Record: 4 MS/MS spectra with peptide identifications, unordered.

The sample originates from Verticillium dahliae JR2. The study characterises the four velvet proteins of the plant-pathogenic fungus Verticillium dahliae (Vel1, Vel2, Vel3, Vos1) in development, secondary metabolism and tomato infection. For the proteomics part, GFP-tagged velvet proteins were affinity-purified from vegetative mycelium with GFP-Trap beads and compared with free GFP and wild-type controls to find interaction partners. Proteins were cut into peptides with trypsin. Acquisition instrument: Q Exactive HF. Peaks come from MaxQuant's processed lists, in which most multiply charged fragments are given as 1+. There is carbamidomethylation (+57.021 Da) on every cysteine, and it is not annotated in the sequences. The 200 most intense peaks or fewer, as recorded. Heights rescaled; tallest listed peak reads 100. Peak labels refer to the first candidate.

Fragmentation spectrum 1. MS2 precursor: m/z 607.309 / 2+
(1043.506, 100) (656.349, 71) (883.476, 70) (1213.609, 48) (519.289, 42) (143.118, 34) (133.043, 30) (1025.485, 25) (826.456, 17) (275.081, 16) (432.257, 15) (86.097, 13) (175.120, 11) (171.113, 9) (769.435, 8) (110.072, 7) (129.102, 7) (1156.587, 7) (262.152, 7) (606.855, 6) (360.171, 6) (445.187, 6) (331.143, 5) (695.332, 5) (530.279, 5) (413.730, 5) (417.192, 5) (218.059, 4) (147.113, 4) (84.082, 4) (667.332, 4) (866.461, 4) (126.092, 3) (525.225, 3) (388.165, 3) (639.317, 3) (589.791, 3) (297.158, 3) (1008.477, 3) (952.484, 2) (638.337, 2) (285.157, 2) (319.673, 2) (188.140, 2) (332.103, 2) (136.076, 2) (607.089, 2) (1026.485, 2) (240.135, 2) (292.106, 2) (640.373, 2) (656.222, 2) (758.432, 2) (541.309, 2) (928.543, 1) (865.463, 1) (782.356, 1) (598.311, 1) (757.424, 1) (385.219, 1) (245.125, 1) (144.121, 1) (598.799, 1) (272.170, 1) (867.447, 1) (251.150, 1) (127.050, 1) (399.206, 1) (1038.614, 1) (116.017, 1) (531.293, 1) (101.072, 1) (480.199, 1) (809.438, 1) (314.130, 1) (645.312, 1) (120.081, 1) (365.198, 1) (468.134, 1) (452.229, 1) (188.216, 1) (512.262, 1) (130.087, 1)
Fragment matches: 86.097: immonium L/I, 110.072: immonium H, 133.043: immonium C(cam), 143.118: a2, 144.121: a2 13C, 171.113: b2, 175.120: y1, 218.059: internal CG, 245.125: y2-NH3, 251.150: internal IH, 262.152: y2, 275.081: internal CGG, 319.673: y6-H2O^2, 331.143: b3, 360.171: a4, 385.219: y7^2, 388.165: b4, 413.730: y8^2, 417.192: a5, 432.257: y4, 445.187: b5, 519.289: y5, 598.311: precursor-H2O^2, 598.799: precursor-NH3^2, 638.337: y6-H2O, 639.317: y6-NH3, 656.349: y6, 667.332: a7, 695.332: b7, 769.435: y7, 782.356: b8, 809.438: y8-NH3, 826.456: y8, 865.463: y9-H2O, 866.461: y9-NH3, 883.476: y9, 1025.485: y10-H2O, 1026.485: y10-H2O 13C, 1043.506: y10, 1156.587: y11, 1213.609: precursor
Proposed sequence: GLCGGIHSGLSR, near certain
Intensity explained: 88%; Residues the ladder does not order: G9-L10

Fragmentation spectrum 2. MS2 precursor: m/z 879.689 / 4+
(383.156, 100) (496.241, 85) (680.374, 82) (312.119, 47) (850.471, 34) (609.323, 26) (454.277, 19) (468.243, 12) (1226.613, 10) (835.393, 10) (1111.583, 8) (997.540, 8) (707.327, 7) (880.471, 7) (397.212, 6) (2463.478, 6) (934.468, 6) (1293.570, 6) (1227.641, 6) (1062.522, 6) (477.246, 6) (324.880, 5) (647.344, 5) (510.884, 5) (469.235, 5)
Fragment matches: 312.119: b3, 383.156: b4, 454.277: y4, 468.243: a5, 477.246: internal LPEH, 496.241: b5, 609.323: b6, 680.374: y6, 850.471: y8, 997.540: y9, 1111.583: y10, 1226.613: y11
Proposed sequence: [Gln->pyro-Glu]-QAEAILIPLGEYFQVQDDYLDNFGLPEHIGK, very likely
Intensity explained: 84%; Residues the ladder does not order: Q1-E3, I7-L20, G24-L25, P26-E27, H28-K31

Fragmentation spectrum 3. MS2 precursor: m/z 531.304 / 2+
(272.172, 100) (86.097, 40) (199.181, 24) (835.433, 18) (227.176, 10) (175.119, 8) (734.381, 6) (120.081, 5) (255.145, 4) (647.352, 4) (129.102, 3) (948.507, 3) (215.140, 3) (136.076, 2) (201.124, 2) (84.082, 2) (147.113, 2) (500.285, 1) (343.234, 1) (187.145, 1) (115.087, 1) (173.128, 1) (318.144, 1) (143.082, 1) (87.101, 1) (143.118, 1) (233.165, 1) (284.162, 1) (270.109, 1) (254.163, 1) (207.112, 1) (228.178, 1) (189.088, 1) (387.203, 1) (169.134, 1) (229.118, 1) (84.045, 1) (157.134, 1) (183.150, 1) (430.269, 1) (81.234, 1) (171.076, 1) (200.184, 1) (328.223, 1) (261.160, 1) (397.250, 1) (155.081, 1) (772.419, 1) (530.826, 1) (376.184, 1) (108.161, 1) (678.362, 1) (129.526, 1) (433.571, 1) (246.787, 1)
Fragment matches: 86.097: immonium L/I, 87.101: immonium L/I 13C, 120.081: immonium F, 171.076: internal TS-H2O, 175.119: y1, 187.145: internal LT-CO, 189.088: internal TS, 199.181: a2, 200.184: a2 13C, 201.124: internal ID-CO, 215.140: internal LT, 227.176: b2, 228.178: b2 13C, 229.118: internal ID, 233.165: internal FI-CO, 254.163: y2-H2O, 255.145: y2-NH3, 261.160: internal FI, 272.172: y2, 328.223: b3, 387.203: y3, 397.250: b4-H2O, 500.285: y4, 647.352: y5, 734.381: y6, 772.419: b7-H2O, 835.433: y7
Proposed sequence: ILTSFIDPR, near certain
Intensity explained: 88%; Residues the ladder does not order: none

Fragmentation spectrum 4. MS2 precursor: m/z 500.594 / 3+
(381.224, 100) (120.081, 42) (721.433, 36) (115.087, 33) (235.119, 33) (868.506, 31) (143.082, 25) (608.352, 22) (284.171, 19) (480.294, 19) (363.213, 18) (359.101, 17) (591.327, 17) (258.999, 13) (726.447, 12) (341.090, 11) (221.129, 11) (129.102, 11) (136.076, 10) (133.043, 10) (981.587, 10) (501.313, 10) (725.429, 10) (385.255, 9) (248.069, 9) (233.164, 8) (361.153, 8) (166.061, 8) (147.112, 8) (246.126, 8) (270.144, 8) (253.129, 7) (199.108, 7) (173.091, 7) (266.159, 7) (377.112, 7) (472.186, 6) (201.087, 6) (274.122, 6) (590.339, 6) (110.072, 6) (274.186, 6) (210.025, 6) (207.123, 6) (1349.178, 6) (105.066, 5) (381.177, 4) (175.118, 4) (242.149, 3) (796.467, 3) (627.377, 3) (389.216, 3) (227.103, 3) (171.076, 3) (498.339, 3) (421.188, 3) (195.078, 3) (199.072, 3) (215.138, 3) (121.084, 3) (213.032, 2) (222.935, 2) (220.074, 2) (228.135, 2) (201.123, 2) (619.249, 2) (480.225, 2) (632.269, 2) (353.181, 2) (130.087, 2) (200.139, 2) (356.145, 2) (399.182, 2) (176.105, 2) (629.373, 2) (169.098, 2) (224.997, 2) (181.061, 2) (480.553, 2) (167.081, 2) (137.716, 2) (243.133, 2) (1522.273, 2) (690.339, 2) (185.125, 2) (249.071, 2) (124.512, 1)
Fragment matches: 110.072: immonium H, 115.087: a2, 120.081: immonium F, 121.084: immonium F 13C, 129.102: y1-H2O, 130.087: y1-NH3, 133.043: immonium C(cam), 143.082: b2, 147.112: y1, 173.091: internal AE-CO, 200.139: internal QV-CO, 201.087: internal AE, 207.123: internal PH-CO, 220.074: internal SC-CO, 228.135: internal QV, 235.119: internal PH, 242.149: internal IQ, 246.126: internal CL-CO, 248.069: internal SC, 249.071: internal SC 13C, 266.159: y2-H2O, 274.122: internal CL, 284.171: y2, 359.101: internal ESC-H2O, 361.153: internal SCL, 363.213: y3-H2O, 377.112: internal ESC, 381.224: y3, 389.216: internal FIQ, 421.188: internal CLF, 480.294: y4, 591.327: y5-NH3, 608.352: y5, 632.269: b6, 721.433: y6, 868.506: y7, 981.587: y8
Proposed sequence: AAESCLFIQVPHK, near certain
Intensity explained: 70%; Residues the ladder does not order: E3-C5